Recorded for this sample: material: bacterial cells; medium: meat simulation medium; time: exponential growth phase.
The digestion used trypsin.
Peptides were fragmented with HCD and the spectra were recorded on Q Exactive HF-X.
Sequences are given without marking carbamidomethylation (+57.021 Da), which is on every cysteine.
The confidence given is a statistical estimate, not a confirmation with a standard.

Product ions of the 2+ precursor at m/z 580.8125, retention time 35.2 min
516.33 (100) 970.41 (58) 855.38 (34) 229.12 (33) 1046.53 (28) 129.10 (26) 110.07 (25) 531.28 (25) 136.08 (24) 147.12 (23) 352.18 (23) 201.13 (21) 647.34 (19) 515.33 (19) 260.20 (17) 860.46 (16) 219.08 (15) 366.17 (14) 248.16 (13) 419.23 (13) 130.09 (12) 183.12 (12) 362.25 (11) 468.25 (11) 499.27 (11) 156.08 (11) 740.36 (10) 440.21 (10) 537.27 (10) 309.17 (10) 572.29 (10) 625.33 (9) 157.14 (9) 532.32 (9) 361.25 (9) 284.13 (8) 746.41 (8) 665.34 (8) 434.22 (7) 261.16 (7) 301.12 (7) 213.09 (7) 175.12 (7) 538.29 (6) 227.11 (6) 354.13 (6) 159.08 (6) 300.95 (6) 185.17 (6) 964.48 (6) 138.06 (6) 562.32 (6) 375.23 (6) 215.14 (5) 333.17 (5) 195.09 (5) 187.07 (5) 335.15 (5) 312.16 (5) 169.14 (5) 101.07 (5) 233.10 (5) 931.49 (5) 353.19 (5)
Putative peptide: VPDAINGVTM[Oxidation]K [good]
Precursor mass error: +17.0 ppm; Share of listed intensity explained: 16%; Bond coverage: 5 of 10; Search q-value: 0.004; Protein's organism: Brochothrix thermosphacta; Neutral mass: 1159.610 Da; Order taken from the database: A4-I5, N6-M10
Assigned peaks:
516.33 (100) [?] 970.41 (58) [?] 855.38 (34) [?] 229.12 (33) [?] 1046.53 (28) [?] 129.10 (26) [y_1-H2O] 110.07 (25) [?] 531.28 (25) [y_10 2+] 136.08 (24) [?] 147.12 (23) [y_1] 352.18 (23) [?] 201.13 (21) [?] 647.34 (19) [?] 515.33 (19) [?] 260.20 (17) [?] 860.46 (16) [?] 219.08 (15) [?] 366.17 (14) [?] 248.16 (13) [?] 419.23 (13) [?] 130.09 (12) [y_1-NH3] 183.12 (12) [?] 362.25 (11) [?] 468.25 (11) [?] 499.27 (11) [y_10-CH4SO 2+] 156.08 (11) [?] 740.36 (10) [?] 440.21 (10) [?] 537.27 (10) [?] 309.17 (10) [?] 572.29 (10) [parent-NH3 2+] 625.33 (9) [?] 157.14 (9) [?] 532.32 (9) [?] 361.25 (9) [?] 284.13 (8) [?] 746.41 (8) [?] 665.34 (8) [y_6] 434.22 (7) [?] 261.16 (7) [?] 301.12 (7) [?] 213.09 (7) [?] 175.12 (7) [?] 538.29 (6) [?] 227.11 (6) [?] 354.13 (6) [?] 159.08 (6) [?] 300.95 (6) [?] 185.17 (6) [?] 964.48 (6) [y_9] 138.06 (6) [?] 562.32 (6) [?] 375.23 (6) [?] 215.14 (5) [?] 333.17 (5) [y_6 2+] 195.09 (5) [?] 187.07 (5) [?] 335.15 (5) [?] 312.16 (5) [b_3] 169.14 (5) [a_2] 101.07 (5) [?] 233.10 (5) [?] 931.49 (5) [?] 353.19 (5) [?]
Apparently also in the isolation window: INANVDLSANK [z=2] - 261.16 is y_2; 419.23 is y_4; 532.32 is y_5; 647.34 is y_6; 746.41 is y_7; 860.46 is y_8; 931.49 is y_9